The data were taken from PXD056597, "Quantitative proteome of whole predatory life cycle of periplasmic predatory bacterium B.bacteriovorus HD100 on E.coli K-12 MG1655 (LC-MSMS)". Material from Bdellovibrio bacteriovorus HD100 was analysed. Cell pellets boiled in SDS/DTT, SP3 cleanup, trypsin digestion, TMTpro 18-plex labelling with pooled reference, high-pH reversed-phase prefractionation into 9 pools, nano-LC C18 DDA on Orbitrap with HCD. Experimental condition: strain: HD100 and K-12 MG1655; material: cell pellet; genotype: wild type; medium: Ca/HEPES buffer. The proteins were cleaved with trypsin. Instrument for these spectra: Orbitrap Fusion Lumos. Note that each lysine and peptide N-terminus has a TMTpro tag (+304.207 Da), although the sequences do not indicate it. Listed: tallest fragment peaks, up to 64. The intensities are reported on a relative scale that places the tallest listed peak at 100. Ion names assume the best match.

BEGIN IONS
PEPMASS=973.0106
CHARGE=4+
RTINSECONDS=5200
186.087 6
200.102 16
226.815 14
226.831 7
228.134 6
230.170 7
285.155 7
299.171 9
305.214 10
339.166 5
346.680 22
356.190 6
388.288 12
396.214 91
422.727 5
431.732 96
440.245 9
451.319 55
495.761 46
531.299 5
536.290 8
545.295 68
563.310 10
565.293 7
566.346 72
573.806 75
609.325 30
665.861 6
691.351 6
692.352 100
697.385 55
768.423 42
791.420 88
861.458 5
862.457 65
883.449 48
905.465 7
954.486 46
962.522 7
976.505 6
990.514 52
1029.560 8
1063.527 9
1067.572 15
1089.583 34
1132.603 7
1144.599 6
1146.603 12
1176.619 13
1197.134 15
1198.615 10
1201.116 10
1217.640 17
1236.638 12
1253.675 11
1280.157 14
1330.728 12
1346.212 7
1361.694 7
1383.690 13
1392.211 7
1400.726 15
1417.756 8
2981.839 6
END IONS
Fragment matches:
mz,ion
186.087,internal-AN
200.102,internal-AQ
228.134,internal-QV
285.155,internal-QVG
299.171,internal-VAQ
305.214,whole tag
356.190,internal-AQVG
451.319,y1
545.295,b3-H2O
563.310,b3
566.346,y2
692.352,b4
697.385,y3
768.423,y4
791.420,b5
862.457,b6
883.449,y5
954.486,y6
962.522,a7
990.514,b7
1029.560,y13++
1067.572,y7
1089.583,b8
1132.603,b17++
1146.603,b9
1197.134,b18++
1198.615,y8
1201.116,y16++
1217.640,b10
1236.638,y17++
1253.675,b19++
1280.157,y18++
1330.728,b11
1346.212,b21++
1383.690,y10
1392.211,y21-NH3++
1400.726,y21++
1417.756,b12
Call: GSNEVAQVGAISANNDKEIGQMLADAMDK, 99%
Elemental formula: C145[13C]21H277N39[15N]6O56S2 | Calculated mass: 3888.0179 Da | Precursor error: -1.2 ppm | Share of listed intensity explained: 66% | Cleavages seen: 23 of 28 | From protein: Chaperonin GroEL (groEL, Q6MRI1) | Position in protein: 139-167 | Protein's organism: Bdellovibrio bacteriovorus | Precursor neutral mass: 3888.013 Da | Order taken from the database: G1-N3, N14-D16, G20-Q21